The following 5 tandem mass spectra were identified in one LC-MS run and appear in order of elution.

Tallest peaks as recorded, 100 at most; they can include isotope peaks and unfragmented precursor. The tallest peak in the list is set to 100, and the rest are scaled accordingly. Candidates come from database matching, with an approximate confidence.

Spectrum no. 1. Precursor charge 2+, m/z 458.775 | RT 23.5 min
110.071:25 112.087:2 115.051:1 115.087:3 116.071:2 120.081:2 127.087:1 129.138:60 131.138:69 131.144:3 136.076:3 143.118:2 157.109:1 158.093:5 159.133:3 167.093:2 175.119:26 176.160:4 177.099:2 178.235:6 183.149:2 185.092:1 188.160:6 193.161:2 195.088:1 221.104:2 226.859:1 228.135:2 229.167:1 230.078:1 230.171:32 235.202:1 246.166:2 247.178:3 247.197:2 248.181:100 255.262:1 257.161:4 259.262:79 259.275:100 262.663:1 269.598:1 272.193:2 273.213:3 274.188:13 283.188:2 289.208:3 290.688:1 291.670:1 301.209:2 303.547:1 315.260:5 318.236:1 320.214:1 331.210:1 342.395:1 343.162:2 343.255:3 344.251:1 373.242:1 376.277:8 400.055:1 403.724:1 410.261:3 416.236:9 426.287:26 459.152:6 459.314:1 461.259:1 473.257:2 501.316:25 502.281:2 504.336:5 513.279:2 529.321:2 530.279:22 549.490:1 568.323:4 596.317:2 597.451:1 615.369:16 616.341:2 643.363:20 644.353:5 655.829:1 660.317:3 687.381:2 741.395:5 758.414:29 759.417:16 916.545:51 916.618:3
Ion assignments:
175.119: y_1 +R
274.188: y_2 +V
501.316: y_5 +GGL
616.341: y_6 +D
301.209: b_1 +(tmt)-A
416.236: b_2 +D
473.257: b_3 +G
530.279: b_4 +G
643.363: b_5 +L
157.109: y_1-H2O
158.093: y_1-NH3
257.161: y_2-NH3
426.287: y_4-H2O
273.213: a_1
502.281: a_4
615.369: a_5
916.545: precursor
112.087: imm. R-NH3
230.171: whole tag
129.138: reporter
131.138: reporter
131.144: reporter
Top candidate: (tmt)-ADGGLVR
Probability correct: 99%
Close rivals: -
Bond coverage: 6 of 6
Taxon: Bacillus subtilis

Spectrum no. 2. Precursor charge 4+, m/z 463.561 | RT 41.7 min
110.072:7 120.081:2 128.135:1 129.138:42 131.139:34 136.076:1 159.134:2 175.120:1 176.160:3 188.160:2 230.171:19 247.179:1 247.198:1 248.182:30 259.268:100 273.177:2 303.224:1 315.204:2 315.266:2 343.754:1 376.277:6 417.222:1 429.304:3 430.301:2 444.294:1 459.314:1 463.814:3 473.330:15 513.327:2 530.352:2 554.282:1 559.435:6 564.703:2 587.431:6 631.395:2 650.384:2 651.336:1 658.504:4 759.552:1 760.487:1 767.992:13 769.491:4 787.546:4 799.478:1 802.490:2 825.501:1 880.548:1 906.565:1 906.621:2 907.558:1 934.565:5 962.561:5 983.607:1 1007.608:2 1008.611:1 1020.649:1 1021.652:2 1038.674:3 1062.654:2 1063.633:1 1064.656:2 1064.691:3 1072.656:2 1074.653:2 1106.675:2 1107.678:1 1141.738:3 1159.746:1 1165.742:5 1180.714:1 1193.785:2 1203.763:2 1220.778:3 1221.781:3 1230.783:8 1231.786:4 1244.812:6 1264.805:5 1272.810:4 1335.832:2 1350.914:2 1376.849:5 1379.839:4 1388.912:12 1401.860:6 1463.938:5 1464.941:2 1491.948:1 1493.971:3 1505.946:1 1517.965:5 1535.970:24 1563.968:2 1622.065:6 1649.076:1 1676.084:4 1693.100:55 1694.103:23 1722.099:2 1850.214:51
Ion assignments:
376.277: y_1 +K(tmt)
473.330: y_2 +P
459.314: y_4(2+) +SK(tmt)
1064.691: y_5 +F
1165.742: y_6 +T
1264.805: y_7 +V
587.431: b_1 +(tmt)-K(tmt)
343.754: b_2(2+) +V
787.546: b_3 +T
1021.652: b_5 +FS
559.435: a_1
658.504: a_2
759.552: a_3
120.081: imm. F
230.171: whole tag
128.135: reporter
129.138: reporter
131.139: reporter
Top candidate: (tmt)-K(tmt)VTFSK(tmt)PK(tmt)
Probability correct: 90%
Close rivals: -
Bond coverage: 7 of 7
Taxon: Bacillus subtilis

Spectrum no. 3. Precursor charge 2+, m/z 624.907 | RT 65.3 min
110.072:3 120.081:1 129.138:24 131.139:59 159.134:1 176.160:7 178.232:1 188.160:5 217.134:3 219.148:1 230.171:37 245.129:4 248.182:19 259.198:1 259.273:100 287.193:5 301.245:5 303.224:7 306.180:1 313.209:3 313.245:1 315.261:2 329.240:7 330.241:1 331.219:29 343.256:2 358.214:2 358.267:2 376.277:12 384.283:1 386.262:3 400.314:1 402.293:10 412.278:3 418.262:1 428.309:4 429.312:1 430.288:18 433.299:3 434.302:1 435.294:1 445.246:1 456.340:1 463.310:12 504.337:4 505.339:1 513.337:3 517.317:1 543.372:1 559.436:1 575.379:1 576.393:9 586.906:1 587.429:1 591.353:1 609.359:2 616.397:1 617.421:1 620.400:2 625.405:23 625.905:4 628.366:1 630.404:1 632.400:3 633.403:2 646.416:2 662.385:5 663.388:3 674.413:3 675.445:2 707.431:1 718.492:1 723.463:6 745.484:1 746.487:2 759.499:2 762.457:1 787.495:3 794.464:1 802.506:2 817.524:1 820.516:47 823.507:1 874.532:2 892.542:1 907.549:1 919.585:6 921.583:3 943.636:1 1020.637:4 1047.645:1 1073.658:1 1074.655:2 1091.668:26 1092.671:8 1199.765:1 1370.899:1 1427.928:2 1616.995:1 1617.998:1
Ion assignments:
376.277: y_1 +K(tmt)
433.299: y_2 +G
504.337: y_3 +A
617.421: y_4 +I
329.240: b_1 +(tmt)-V
428.309: b_2 +V
575.379: b_3 +F
632.400: b_4 +G
745.484: b_5 +I
358.267: y_1-H2O
301.245: a_1
400.314: a_2
616.397: precursor-NH3(2+)
120.081: imm. F
230.171: whole tag
129.138: reporter
131.139: reporter
330.241: b_1+i
429.312: b_2+i
434.302: y_2+i
505.339: y_3+i
633.403: b_4+i
Top candidate: (tmt)-VVFGIAGK(tmt)
Probability correct: 90%
Close rivals: -
Bond coverage: 7 of 7
Taxon: Bacillus subtilis
Likely co-fragmented peptide: (tmt)-TVPFLSK(tmt) (2+), giving b_2 430.288, y_2 463.310, y_3 576.393, b_4 674.413, y_4 723.463, b_5 787.495, y_5 820.516, b_6 874.532, y_6 919.585

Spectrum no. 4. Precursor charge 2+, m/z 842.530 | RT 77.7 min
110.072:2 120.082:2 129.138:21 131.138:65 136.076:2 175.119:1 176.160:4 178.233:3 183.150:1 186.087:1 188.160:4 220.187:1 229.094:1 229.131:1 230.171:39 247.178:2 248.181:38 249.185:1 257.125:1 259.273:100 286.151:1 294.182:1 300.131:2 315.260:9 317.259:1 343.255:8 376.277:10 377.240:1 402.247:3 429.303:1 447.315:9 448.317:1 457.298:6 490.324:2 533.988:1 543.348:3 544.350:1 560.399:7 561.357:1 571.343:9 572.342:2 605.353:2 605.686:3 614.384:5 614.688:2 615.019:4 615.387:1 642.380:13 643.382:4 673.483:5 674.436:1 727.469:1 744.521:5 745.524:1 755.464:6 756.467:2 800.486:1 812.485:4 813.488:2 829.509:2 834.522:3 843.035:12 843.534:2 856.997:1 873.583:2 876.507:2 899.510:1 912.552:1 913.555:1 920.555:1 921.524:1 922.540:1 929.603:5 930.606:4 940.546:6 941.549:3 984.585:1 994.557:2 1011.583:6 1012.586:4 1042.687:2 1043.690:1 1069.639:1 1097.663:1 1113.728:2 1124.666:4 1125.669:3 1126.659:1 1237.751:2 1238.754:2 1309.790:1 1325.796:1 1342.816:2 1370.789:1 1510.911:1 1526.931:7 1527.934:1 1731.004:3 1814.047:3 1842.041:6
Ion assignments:
376.277: y_1 +K(tmt)
447.315: y_2 +A
560.399: y_3 +L
673.483: y_4 +L
744.521: y_5 +A
929.603: y_7 +GQ
1042.687: y_8 +L
1113.728: y_9 +A
614.384: y_10(2+) +N
343.255: b_1 +(tmt)-I
457.298: b_2 +N
571.343: b_3 +N
642.380: b_4 +A
755.464: b_5 +L
812.485: b_6 +G
940.546: b_7 +Q
1011.583: b_8 +A
1124.666: b_9 +L
1237.751: b_10 +L
922.540: b_7-H2O
994.557: b_8-NH3
315.260: a_1
429.303: a_2
543.348: a_3
727.469: a_5
912.552: a_7
257.125: internal GQA
300.131: internal NNA
230.171: whole tag
129.138: reporter
131.138: reporter
448.317: y_2+i
544.350: a_3+i
572.342: b_3+i
643.382: b_4+i
745.524: y_5+i
756.467: b_5+i
813.488: b_6+i
913.555: a_7+i
930.606: y_7+i
941.549: b_7+i
1012.586: b_8+i
1043.690: y_8+i
1125.669: b_9+i
1238.754: b_10+i
Top candidate: (tmt)-INNALGQALLAK(tmt)
Probability correct: 99%
Close rivals: -
Bond coverage: 11 of 11
Taxon: Bacillus subtilis

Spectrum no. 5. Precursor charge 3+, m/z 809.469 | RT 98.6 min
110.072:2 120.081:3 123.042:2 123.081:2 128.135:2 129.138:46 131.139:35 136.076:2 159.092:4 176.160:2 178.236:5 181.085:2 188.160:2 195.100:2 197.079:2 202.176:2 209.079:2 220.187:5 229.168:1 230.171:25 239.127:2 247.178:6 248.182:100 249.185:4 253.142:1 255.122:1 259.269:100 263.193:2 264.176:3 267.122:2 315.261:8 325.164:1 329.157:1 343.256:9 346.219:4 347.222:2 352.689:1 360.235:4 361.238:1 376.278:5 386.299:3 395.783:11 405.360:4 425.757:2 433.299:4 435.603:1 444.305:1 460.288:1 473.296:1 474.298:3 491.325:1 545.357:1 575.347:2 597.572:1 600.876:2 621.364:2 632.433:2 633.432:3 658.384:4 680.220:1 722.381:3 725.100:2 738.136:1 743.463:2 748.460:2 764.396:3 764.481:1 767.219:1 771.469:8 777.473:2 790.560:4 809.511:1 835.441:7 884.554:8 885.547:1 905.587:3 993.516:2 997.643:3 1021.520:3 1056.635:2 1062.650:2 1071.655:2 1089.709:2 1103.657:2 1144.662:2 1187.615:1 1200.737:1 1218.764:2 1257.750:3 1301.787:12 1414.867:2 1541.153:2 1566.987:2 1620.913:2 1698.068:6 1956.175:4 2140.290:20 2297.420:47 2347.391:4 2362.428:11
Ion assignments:
376.278: y_1 +K(tmt)
433.299: y_2 +G
790.560: y_3 +K(tmt)
395.783: y_3(2+)
905.587: y_4 +D
1089.709: y_6 +AL
545.357: y_6(2+)
343.256: b_1 +(tmt)-I
474.298: b_2 +M
575.347: b_3 +T
722.381: b_4 +M(ox)
1200.737: y_7-H2O
600.876: y_7-H2O(2+)
1301.787: y_8-CH4SO
1414.867: y_9-CH4SO
658.384: b_4-CH4SO
771.469: b_5-CH4SO
884.554: b_6-CH4SO
997.643: b_7-CH4SO
315.261: a_1
230.171: whole tag
128.135: reporter
129.138: reporter
131.139: reporter
Top candidate: (tmt)-IMTM(ox)LLIM(ox)EALDK(tmt)GK(tmt)
Probability correct: 90%
Close rivals: -
Bond coverage: 9 of 14
Taxon: Bacillus subtilis

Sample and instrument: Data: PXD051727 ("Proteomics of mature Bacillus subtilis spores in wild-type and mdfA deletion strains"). The biological source of the sample is Bacillus subtilis PY79. The peptides result from digestion with trypsin. Mass spectrometer used: Orbitrap Fusion.